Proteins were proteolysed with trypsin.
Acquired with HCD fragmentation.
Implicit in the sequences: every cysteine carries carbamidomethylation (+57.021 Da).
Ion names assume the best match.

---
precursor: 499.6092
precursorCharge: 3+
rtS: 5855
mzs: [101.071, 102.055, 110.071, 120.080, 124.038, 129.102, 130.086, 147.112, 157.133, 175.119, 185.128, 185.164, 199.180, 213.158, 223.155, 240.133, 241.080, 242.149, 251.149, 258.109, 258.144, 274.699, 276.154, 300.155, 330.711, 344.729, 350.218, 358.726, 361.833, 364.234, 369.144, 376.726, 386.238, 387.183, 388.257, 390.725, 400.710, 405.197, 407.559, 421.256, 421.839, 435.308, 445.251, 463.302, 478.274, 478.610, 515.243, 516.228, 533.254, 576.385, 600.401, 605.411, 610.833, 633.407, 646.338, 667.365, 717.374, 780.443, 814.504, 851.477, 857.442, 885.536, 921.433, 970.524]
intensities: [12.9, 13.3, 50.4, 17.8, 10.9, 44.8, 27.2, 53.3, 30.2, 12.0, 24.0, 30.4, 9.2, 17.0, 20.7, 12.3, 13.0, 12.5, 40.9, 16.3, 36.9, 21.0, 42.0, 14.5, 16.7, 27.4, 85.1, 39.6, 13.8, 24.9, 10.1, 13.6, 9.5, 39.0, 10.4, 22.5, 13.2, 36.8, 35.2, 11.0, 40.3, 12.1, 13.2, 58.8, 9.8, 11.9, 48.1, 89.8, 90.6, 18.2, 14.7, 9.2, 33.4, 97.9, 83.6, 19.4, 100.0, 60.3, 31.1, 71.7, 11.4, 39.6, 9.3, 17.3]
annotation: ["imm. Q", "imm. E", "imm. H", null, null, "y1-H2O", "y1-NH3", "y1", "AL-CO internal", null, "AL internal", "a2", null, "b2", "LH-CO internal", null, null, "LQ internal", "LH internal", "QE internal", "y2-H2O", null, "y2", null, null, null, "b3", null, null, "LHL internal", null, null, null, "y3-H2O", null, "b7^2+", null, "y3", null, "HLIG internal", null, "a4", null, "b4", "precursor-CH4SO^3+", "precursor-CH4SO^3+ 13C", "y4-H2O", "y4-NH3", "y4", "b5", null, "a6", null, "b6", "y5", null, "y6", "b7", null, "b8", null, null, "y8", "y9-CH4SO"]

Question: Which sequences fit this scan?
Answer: VLHLIGM(ox)ALQEEK (0.99)

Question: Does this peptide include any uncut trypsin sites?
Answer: None present.